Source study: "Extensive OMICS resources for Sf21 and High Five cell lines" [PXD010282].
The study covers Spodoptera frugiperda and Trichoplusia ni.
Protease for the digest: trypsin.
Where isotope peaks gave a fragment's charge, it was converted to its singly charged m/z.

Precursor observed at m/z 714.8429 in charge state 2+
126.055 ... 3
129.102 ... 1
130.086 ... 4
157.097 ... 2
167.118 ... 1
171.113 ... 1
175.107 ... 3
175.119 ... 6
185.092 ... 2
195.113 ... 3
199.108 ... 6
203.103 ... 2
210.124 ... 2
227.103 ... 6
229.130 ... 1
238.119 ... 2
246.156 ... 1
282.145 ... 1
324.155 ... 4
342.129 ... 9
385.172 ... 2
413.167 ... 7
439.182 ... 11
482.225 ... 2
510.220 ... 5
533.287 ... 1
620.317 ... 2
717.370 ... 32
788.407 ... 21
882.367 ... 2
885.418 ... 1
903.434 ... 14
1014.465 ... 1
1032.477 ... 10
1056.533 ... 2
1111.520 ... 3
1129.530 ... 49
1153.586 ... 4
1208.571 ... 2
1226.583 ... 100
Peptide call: TTPPEDAPSGMVAR [high]
Formula: C59H97N17O22S; Matched intensity: 93%; Bonds covered: 10 of 13; Neutral mass: 1427.671 Da; Specificity: one end was not made by the enzyme
Peak identities:
  167.118 internal PP-CO
  171.113 internal VA
  175.107 a2
  175.119 y1
  185.092 b2-H2O
  195.113 internal PP
  199.108 internal TP
  203.103 b2
  227.103 internal PE
  229.130 y2-NH3
  246.156 y2
  282.145 b3-H2O
  324.155 internal PPE
  342.129 internal PED
  413.167 internal PEDA
  439.182 internal PPED
  510.220 internal PPEDA
  533.287 y5
  620.317 y6
  717.370 y7
  788.407 y8
  885.418 y9-H2O
  903.434 y9
  1014.465 y10-H2O
  1032.477 y10
  1111.520 y11-H2O
  1129.530 y11
  1208.571 y12-H2O
  1226.583 y12